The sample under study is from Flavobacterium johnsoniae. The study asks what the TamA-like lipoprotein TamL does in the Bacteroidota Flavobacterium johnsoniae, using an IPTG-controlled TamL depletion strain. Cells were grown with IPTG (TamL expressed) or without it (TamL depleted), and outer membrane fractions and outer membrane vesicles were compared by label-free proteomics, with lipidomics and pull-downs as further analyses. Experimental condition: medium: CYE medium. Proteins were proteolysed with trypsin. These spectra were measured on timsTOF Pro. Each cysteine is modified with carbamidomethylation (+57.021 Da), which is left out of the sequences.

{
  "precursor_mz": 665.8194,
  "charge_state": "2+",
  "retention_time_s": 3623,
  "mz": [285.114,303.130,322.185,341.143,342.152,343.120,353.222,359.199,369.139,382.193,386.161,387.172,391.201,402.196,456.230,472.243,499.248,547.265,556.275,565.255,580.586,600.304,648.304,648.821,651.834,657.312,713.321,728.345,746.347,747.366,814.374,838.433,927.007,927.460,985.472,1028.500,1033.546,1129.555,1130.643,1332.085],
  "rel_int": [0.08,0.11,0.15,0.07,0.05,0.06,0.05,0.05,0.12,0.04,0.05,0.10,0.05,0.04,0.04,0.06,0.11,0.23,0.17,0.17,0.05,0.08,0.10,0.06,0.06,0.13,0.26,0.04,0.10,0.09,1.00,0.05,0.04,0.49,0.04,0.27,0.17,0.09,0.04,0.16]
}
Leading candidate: SNTTLTFEDFR (99%)
PTMs: none; Formula: C58H87N15O21; Calculated monoisotopic mass: 1329.6201 Da; Error: +3.1 ppm; Bond coverage: 6 of 10; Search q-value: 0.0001; Source protein: 3-methyl-2-oxobutanoate dehydrogenase (2-methylpropanoyl-transferring) (SAMN05444388_11422, A0A1M5UK17); Position in protein: 6-16; Organism: Flavobacterium johnsoniae; Measured neutral mass: 1329.624 Da; Stretches of unproven order: S1-N2, F7-D9, F10-R11
Fragment ions: 285.114 b3-H2O+, 303.130 b3+, 322.185 y2+, 386.161 b4-H2O+, 499.248 b5-H2O+, 556.275 y9-H2O++, 600.304 b6-H2O+, 657.312 p-NH3++, 713.321 y5+, 747.366 b7-H2O+, 814.374 y6+, 927.460 y7+, 1028.500 y8+, 1129.555 y9+